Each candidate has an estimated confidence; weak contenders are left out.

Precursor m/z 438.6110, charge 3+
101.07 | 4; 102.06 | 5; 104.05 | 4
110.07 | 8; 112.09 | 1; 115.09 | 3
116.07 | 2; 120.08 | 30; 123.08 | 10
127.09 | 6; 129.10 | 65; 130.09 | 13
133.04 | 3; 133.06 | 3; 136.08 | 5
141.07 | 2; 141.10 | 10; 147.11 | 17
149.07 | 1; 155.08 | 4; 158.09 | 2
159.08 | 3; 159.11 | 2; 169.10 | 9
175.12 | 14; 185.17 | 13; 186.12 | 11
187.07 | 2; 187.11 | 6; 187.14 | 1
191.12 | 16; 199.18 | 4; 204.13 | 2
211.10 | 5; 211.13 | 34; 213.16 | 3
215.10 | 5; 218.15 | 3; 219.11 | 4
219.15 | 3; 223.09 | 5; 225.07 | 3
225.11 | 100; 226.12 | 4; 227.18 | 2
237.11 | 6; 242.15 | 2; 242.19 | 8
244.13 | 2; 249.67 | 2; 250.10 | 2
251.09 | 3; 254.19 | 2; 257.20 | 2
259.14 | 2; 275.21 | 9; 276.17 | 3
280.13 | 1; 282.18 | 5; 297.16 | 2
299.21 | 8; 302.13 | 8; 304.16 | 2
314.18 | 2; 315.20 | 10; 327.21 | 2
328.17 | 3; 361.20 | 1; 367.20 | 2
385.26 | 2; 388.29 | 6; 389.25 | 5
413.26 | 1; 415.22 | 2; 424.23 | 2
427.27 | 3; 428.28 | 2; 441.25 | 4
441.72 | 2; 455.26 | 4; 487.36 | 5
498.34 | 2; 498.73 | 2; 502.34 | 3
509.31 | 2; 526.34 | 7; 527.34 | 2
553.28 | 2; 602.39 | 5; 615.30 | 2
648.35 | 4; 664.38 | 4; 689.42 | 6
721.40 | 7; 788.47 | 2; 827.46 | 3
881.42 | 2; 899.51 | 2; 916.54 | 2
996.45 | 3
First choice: VLK(+57.02)QVSDVLKK
Match confidence: 0.65
Alternatives: (+57.02)-VLKQVSDVLKK (0.25)
Source protein: OmpA-like domain-containing protein (NITMOv2_2507, A0A0K2GD97)
Residues: 406-416
Taxon: Nitrospira moscoviensis
Ions assigned, taking the likeliest candidate:
y_1+ +K	147.11
y_2+ +K	275.21
y_3+ +L	388.29
y_4+ +V	487.36
y_5+ +D	602.39
y_6+ +S	689.42
y_8+ +QV	916.54
b_2+ +VL	213.16
b_4+ +K(+57.02)Q	526.34
b_7+ +VSD	827.46
y_1-H2O+	129.10
y_1-NH3+	130.09
y_2-H2O+	257.20
y_8-NH3+	899.51
b_4-NH3+	509.31
b_8-NH3++	455.26
a_2+	185.17
a_4+	498.34
Imm-Q	101.07

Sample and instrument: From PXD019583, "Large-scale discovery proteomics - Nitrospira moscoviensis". Species: Nitrospira moscoviensis. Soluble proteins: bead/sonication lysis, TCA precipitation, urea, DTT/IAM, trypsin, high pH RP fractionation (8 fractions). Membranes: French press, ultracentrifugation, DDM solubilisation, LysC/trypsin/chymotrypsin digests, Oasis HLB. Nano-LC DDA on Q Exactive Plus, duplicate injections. Sample details: strain: M-1; genome: NZ_CP011801.1; material: cells; medium: NOB mineral salts medium with nitrite; setting: membrane bioreactor, steady state; extract: membrane protein fraction (DDM solubilised). Enzyme: trypsin.